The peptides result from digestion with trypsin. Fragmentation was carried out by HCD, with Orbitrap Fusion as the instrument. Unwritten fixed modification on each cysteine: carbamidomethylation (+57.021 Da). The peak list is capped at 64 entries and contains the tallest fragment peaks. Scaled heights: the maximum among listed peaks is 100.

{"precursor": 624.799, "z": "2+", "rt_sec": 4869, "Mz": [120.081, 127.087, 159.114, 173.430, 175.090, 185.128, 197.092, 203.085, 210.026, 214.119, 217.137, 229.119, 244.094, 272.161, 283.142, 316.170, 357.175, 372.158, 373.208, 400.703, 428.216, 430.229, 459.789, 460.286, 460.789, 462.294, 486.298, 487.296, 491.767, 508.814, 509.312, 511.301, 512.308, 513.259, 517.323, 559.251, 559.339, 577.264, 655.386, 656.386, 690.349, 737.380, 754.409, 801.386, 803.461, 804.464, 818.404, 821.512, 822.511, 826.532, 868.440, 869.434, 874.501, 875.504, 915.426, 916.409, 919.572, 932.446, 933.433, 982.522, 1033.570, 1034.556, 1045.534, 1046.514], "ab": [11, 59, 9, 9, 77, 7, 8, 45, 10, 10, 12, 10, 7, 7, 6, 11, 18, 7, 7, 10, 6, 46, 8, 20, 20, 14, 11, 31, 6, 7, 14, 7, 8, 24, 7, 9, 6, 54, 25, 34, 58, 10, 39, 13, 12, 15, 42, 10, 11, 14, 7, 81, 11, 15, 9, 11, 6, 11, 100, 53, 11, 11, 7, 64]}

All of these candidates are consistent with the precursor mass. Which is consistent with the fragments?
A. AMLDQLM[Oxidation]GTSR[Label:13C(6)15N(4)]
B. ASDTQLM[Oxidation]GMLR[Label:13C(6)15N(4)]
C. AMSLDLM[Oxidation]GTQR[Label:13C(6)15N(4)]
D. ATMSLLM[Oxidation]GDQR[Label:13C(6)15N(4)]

A (AMLDQLM[Oxidation]GTSR[Label:13C(6)15N(4)]).

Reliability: 99%
Fragment annotation:
933.433: y8
869.434: y8-CH4SO
175.090: a2
1046.514: y9
690.349: y6
577.264: y5
982.522: y9-CH4SO
430.229: y4
203.085: b2
818.404: y7
754.409: y7-CH4SO
357.175: int. LDQ
801.386: y7-NH3
316.170: b3
916.409: y8-NH3
400.703: y7-H2O++
229.119: int. LD
559.251: b5
915.426: y8-H2O
244.094: int. DQ
373.208: y3
272.161: y2
185.128: y1